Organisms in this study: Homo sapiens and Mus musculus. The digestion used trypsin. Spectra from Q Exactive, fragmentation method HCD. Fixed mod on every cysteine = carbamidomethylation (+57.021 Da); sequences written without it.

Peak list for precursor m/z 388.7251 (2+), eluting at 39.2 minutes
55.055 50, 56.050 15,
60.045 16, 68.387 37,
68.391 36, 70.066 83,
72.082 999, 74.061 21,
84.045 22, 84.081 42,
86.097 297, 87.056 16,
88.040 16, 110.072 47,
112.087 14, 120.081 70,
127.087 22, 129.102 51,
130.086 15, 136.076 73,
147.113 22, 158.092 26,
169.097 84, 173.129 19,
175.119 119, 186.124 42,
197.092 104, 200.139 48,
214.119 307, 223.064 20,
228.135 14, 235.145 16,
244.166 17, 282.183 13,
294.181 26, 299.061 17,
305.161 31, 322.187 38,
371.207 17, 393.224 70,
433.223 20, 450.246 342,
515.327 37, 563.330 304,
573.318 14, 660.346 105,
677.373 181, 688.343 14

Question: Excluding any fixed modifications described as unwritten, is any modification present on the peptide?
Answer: None.

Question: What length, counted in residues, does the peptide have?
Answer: Its length is 7 residues.

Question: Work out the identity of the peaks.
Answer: y1 +R 175.119 | y2 +F 322.187 | y3 +A 393.224 | y4 +G 450.246 | y5 +L 563.330 | y6 +N 677.373 | b2 +VN 214.119 | y1-NH3 158.092 | y2-NH3 305.161 | y4-NH3 433.223 | y6-NH3 660.346 | b2-NH3 197.092 | a2 186.124 | int. NL-CO 200.139 | int. NL 228.135 | immonium V 72.082 | immonium L/I 86.097 | immonium N 87.056 | immonium R-NH3 112.087 | immonium F 120.081

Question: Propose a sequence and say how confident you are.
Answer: VNLGAFR (prob. 99%)

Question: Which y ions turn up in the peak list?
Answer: y1, y2, y3, y4, y5 and y6.

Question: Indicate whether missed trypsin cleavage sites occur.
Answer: The peptide contains none.

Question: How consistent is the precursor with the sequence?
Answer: The error is +2.0 ppm, given a calculated m/z of 388.7243.

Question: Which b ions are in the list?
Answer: b2.